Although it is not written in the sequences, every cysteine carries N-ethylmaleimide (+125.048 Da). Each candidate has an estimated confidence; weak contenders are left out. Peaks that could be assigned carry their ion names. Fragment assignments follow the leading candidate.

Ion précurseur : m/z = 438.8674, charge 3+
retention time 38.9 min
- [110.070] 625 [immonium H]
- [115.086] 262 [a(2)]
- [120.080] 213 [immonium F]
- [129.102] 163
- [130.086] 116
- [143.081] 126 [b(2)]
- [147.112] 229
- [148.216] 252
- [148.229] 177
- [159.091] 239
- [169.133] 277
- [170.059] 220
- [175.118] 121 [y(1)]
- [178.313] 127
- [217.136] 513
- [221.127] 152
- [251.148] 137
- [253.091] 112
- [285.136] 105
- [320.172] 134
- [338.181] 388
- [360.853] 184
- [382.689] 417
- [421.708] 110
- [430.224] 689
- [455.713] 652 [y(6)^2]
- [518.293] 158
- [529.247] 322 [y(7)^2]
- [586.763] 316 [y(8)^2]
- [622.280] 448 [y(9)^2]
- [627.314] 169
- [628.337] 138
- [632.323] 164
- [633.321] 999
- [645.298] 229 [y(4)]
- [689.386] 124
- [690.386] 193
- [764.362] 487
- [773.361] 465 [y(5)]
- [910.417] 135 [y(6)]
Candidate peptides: {"AADFHQECIR": 0.99}
Molecular formula: C56H83N17O18S
Error: -1.4 ppm
Explained intensity: 35%
Backbone bonds with an ion: 7 of 9
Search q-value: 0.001
Neutral mass: 1313.580 Da
Residues whose order the peaks leave open: E7-I9

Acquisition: Species listed for the study: Yarrowia lipolytica and Rhodotorula toruloides. Sample conditions: strain: IFO0880; material: cells; method: label-free data-dependent acquisition, Orbitrap Fusion Lumos. Digestion of the proteins employed trypsin. Fragmentation | HCD.